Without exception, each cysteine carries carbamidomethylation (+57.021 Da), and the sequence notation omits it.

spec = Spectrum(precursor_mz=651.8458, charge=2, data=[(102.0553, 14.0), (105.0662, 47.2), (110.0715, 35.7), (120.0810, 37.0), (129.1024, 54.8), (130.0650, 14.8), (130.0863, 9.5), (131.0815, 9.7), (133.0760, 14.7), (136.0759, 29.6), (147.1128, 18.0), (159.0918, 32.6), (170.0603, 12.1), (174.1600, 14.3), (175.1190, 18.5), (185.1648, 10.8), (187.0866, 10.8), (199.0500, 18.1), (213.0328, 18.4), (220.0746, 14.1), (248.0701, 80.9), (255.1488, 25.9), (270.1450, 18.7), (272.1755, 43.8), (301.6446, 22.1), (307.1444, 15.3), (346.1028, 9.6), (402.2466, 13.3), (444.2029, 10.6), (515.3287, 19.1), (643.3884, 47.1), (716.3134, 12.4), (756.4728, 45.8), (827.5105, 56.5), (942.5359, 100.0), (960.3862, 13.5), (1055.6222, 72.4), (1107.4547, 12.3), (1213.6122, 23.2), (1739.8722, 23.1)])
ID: SCLDAIQIQVR
Probability: 99%
Other possibilities: none
Modifications: only the fixed ones
Calculated mass: 1301.6762 Da
Mass error: +0.7 ppm
Measured neutral mass: 1301.677 Da
Cleavage: one end was not made by the enzyme
Order taken from the database: S1-C2, Q9-V10
Annotated peaks: 942.5359 y8; 248.0701 b2; 1055.6222 y9; 827.5105 y7; 643.3884 y5; 756.4728 y6; 515.3287 y4; 175.1190 y1; 220.0746 a2; 402.2466 y3

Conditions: Sample source (organism): Xenopus laevis. Experimental condition: material: calvaria bone (frontoparietal); time: stage NF60 (metamorphic tadpole). Proteins were cut into peptides with trypsin. Instrument for these spectra: Q Exactive HF-X. Processing: isotope clusters collapsed and converted to charge 1; other peaks left as measured.